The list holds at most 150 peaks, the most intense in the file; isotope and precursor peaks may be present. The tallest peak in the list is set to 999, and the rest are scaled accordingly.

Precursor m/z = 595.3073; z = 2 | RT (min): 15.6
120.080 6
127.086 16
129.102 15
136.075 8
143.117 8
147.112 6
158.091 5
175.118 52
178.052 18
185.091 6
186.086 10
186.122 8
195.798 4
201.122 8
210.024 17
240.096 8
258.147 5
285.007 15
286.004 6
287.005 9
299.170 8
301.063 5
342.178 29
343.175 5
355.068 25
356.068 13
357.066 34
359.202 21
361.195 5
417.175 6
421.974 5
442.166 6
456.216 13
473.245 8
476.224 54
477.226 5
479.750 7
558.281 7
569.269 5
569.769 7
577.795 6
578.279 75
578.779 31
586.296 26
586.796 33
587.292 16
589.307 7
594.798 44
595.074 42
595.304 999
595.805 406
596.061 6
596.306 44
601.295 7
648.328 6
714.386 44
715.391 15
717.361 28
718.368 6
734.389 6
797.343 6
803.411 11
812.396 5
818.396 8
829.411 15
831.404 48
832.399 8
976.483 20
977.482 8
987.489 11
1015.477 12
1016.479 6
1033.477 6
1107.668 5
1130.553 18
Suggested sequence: (+57.02)-RFDLQNPSR (confidence 85%)
Modifications: carbamidomethylation on the N-terminus | Calculated monoisotopic mass: 1188.6000 Da | Backbone bonds with an ion: 7 of 8 | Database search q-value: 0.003 | Source protein: SWI/SNF complex subunit SMARCC1 (Smarcc1, P97496) | Location: 135-143 | Observed mass: 1188.600 Da
Identified fragments:
imm F 120.080
y1-NH3 158.091
y1 175.118
int. PS 185.091
y3-NH3 342.178
y3 359.202
b2 361.195
y4-NH3 456.216
y4 473.245
b3 476.224
b3 isotope 477.226
p-H2O++ 586.296
p-NH3++ 586.796
b4 589.307
p++ 595.304
p++ isotope 595.805
p++ 2nd isotope 596.306
y5 601.295
y6 714.386
y6 isotope 715.391
b5 717.361
b5 isotope 718.368
a6 803.411
y7-NH3 812.396
y7 829.411
b6 831.404
y8 976.483
y8 isotope 977.482
a8 987.489
b8 1015.477
b8 isotope 1016.479

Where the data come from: The sample derives from Mus musculus. Sample conditions: strain: RAW264.7; material: macrophage cells; extract: co-immunoprecipitate, in-gel tryptic digest. Digest: trypsin. How were the spectra acquired? On Q Exactive HF, using HCD.